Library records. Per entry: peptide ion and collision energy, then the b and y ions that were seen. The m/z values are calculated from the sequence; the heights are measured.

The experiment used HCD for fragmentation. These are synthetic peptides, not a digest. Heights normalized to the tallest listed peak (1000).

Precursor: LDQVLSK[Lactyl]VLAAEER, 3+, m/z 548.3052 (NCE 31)
575.2784=1000 <y5>
688.3624=989 <y6>
304.1616=821 <y2>
504.2412=561 <y4>
357.1768=544 <b3>
175.1190=529 <y1>
433.2041=369 <y3>
456.2453=357 <b4>
787.4308=248 <y7>
229.1183=225 <b2>
856.4775=186 <b7>
569.3293=173 <b5>
765.4121=171 <y13++>
252.6243=93 <y4++>
955.5459=63 <b8>
394.2191=40 <y7++>
478.2766=36 <b8++>
570.3372=21 <b10++>
1074.5790=18 <y9>

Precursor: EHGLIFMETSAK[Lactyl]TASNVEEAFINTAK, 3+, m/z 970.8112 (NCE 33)
1022.5153=1000 <y9>
1322.6587=589 <y12>
1322.6624=589 <y24++>
433.2405=571 <y4>
550.2984=560 <b5>
693.3930=485 <y6>
764.4301=461 <y7>
1121.5837=406 <y10>
437.2143=397 <b4>
1235.6266=384 <y11>
546.3246=365 <y5>
697.3668=361 <b6>
893.4727=360 <y8>
267.1088=345 <b2>
324.1302=302 <b3>
1216.5667=302 <b11>
957.4499=298 <b8>
1494.7434=272 <y14>
828.4073=262 <b7>
1393.6958=232 <y13>
147.1128=195 <y1>
319.1976=158 <y3>
1058.4976=152 <b9>
218.1499=151 <y2>
1416.6827=142 <b12>
1109.5203=126 <b20++>
1145.5295=93 <b10>
1237.6096=87 <y22++>
1107.5333=68 <y20++>

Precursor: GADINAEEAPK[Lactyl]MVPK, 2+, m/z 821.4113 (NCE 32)
244.1656=1000 <y2>
244.0928=649 <b3>
771.4433=517 <y6>
1285.6456=348 <y11>
842.4804=345 <y7>
1100.5657=300 <y9>
343.2340=292 <y3>
1171.6028=206 <y10>
129.0659=182 <b2>
971.5230=157 <y8>
357.1768=111 <b4>
474.2745=110 <y4>
757.3820=98 <y13++>
147.1128=98 <y1>
542.2569=91 <b6>
871.3792=43 <b9>
471.2198=22 <b5>
1299.5885=21 <b12>
586.3050=19 <y10++>
1398.7297=16 <y12>
486.2652=16 <y8++>
699.8685=15 <y12++>
968.4319=12 <b10>
800.3421=9 <b8>
674.3906=4 <y5>

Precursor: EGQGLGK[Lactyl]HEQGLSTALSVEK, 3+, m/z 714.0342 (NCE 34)
834.4567=1000 <y8>
913.4863=785 <y17++>
462.2558=743 <y4>
828.4336=707 <y15++>
646.3770=500 <y6>
276.1554=468 <y2>
747.4247=451 <y7>
699.8648=451 <y13++>
147.1128=393 <y1>
1004.5623=347 <y10>
575.3399=344 <y5>
375.2238=290 <y3>
1261.6635=283 <y12>
883.4394=266 <b17++>
1132.6208=261 <y11>
799.9229=165 <y14++>
884.9756=162 <y16++>
947.5408=133 <y9>
1398.7223=125 <y13>
879.4319=121 <b8>
440.2196=106 <b8++>
187.0713=87 <b2>

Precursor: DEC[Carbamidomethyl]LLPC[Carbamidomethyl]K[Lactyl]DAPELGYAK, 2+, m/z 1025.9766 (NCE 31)
245.0768=1000 <b2>
848.4512=924 <y8>
147.1128=827 <y1>
917.4053=799 <b15++>
963.4782=763 <y9>
381.2133=706 <y3>
438.2347=691 <y4>
1163.5942=566 <y10>
218.1499=491 <y2>
551.3188=473 <y5>
602.2546=203 <b9++>
582.3008=200 <y10++>
1420.6777=158 <y12>
686.2996=98 <b11++>
1088.4751=73 <b8>

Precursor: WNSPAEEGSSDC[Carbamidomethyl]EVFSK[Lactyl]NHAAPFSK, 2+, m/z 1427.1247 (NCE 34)
478.2660=1000 <y4>
620.3402=325 <y6>
549.3031=264 <y5>
301.1295=190 <b2>
234.1448=158 <y2>